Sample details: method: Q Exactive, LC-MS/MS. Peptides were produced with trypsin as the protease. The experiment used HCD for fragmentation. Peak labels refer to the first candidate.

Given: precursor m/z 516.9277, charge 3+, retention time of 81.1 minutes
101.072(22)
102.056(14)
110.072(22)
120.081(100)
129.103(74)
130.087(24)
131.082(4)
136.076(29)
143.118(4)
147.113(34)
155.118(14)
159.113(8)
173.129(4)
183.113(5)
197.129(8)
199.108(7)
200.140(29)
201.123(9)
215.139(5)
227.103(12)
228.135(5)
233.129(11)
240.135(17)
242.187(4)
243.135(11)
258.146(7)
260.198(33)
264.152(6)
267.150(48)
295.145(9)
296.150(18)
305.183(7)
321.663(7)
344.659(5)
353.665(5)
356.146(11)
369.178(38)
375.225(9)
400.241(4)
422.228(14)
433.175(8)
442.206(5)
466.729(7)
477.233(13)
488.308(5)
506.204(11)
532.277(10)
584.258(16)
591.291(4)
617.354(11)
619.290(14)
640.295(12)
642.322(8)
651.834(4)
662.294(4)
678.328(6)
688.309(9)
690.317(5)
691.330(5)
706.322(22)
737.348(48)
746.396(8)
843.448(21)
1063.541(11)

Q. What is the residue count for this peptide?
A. It contains 13 residues.

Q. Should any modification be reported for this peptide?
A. Yes, namely oxidation on M1.

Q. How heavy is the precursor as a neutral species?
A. That works out to 1547.761 Da: (m/z − 1.00728) × 3.

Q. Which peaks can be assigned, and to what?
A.
- immonium E, 102.056
- y1-H2O, 129.103
- y1-NH3, 130.087
- y1, 147.113
- y2-H2O, 242.187
- y2, 260.198
- b6-H2O++, 344.659
- b6++, 353.665
- int(PEE), 356.146
- y3, 375.225
- y7++, 422.228
- b4-CH4SO, 442.206
- y4, 488.308
- b4, 506.204
- int(PEEID), 584.258
- a5, 591.291
- y5, 617.354
- b5, 619.290
- b6-CH4SO, 642.322
- a6, 678.328
- b6-H2O, 688.309
- b6, 706.322
- y6, 746.396
- y7, 843.448

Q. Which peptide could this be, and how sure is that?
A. M(+15.99)SRDISPEEIDLK
Certainty: 0.99

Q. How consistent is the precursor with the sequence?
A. Theory gives m/z 516.9240; the error is then +7.2 ppm.

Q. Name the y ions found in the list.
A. y1, y2, y3, y4, y5, y6 and y7.

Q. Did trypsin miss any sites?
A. missed=1; after R3.